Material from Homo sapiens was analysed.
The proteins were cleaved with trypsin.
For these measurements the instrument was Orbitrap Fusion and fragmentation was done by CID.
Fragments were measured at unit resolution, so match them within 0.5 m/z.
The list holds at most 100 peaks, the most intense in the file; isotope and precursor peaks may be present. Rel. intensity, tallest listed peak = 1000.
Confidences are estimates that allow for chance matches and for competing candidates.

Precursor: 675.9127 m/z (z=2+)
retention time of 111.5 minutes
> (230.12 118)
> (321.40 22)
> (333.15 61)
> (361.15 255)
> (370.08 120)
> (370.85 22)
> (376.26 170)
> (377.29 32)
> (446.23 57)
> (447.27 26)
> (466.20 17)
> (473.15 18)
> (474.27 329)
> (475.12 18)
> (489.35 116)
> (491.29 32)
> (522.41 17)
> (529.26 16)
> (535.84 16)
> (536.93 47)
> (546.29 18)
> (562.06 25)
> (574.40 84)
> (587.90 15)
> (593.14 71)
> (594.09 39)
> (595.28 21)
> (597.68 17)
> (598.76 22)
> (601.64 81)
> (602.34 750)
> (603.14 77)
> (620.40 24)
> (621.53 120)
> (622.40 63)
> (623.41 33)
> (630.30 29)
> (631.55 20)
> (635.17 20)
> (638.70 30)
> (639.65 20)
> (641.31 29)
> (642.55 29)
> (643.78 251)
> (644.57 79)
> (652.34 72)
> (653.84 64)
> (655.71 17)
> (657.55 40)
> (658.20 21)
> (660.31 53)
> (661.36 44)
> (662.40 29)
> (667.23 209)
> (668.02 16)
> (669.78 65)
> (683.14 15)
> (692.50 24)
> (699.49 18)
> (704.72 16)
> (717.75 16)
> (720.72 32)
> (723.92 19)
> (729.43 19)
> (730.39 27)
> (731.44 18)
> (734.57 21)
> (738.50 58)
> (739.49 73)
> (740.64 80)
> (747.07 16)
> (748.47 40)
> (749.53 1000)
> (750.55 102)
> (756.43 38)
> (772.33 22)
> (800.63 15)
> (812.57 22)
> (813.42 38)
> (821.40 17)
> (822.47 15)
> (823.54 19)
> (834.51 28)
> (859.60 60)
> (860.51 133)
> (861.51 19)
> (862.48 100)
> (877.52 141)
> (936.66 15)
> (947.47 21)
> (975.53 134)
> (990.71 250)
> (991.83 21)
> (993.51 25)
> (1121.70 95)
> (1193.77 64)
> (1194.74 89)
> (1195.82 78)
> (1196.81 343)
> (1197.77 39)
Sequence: (+229.16)-MLQPYLK(+229.16)
Assignment confidence: 99%
Could also be: none
PTMs: a TMT 6/10/11-plex tag on the N-terminus and a TMT 6/10/11-plex tag on K7; Formula: C58[13C]8H109N11[15N]2O14S; Precursor error: -2.8 ppm; Share of listed intensity explained: 54%; Protein's organism: Homo sapiens; Observed mass: 1349.811 Da; Peptide ends: one end was not made by the enzyme
Fragment assignments: 376.26 -> y1, 489.35 -> y2, 652.34 -> y3, 749.53 -> y4, 877.52 -> y5, 990.71 -> y6, 361.15 -> b1, 474.27 -> b2, 602.34 -> b3, 862.48 -> b5, 975.53 -> b6, 860.51 -> y5-NH3, 333.15 -> a1, 446.23 -> a2, 574.40 -> a3, 667.23 -> prec-H2O++, 377.29 -> y1 M+1, 475.12 -> b2 M+1, 750.55 -> y4 M+1, 861.51 -> y5-NH3 M+1, 991.83 -> y6 M+1